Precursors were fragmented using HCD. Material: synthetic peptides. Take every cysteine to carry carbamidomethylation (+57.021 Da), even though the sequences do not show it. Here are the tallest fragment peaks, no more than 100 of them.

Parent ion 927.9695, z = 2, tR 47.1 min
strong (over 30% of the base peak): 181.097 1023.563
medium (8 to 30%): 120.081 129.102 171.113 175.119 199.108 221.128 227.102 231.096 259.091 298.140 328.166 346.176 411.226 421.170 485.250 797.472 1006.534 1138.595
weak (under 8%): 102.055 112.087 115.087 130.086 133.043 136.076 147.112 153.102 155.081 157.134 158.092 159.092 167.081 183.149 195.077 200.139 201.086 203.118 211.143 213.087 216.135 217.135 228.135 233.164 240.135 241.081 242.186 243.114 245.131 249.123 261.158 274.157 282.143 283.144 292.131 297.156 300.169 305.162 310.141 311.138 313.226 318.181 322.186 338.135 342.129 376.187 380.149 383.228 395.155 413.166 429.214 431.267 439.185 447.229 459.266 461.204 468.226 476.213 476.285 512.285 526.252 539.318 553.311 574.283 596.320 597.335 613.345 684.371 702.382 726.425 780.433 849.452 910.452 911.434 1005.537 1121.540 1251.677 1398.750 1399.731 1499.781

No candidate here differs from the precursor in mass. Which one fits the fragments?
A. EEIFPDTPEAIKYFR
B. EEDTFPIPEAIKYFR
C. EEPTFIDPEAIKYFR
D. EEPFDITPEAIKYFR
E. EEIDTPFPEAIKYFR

C, which is EEPTFIDPEAIKYFR.

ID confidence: firm
Fragment ions: 1023.56 -> y(8), 181.10 -> internal-PT-H2O, 199.11 -> internal-PT, 328.17 -> internal-PTF-H2O, 171.11 -> internal-PT-CO, 175.12 -> y(1), 120.08 -> Imm-F, 298.14 -> internal-PEA, 797.47 -> y(6), 1138.60 -> y(9), 346.18 -> internal-PTF, 231.10 -> a(2), 485.25 -> y(3), 259.09 -> b(2), 227.10 -> internal-EP, 221.13 -> internal-TF-CO, 411.23 -> internal-PEAI, 1006.53 -> y(8)-NH3, 233.16 -> internal-FI-CO, 613.35 -> y(4), 136.08 -> Imm-Y, 213.09 -> internal-DP, 413.17 -> internal-DPEA, 249.12 -> internal-TF, 1251.68 -> y(10), 241.08 -> b(2)-H2O, 322.19 -> y(2), 342.13 -> internal-DPE, 305.16 -> y(2)-NH3, 439.19 -> b(4)-H2O, 574.28 -> internal-PTFID, 512.29 -> y(8)++, 596.32 -> y(4)-NH3, 726.43 -> y(5), 468.23 -> y(3)-NH3, 242.19 -> internal-IK, 158.09 -> y(1)-NH3, 539.32 -> internal-PEAIK, 376.19 -> internal-FID, 261.16 -> internal-FI, 283.14 -> internal-YF-CO, 102.06 -> a(1), 1398.75 -> y(11), 338.14 -> b(3)-H2O, 702.38 -> internal-PEAIKY, 112.09 -> Imm-R-NH3, 311.14 -> internal-YF, 1005.54 -> y(8)-H2O, 201.09 -> internal-EA, 780.43 -> y(6)-NH3, 476.29 -> internal-AIKY, 1499.78 -> y(12), 313.23 -> internal-AIK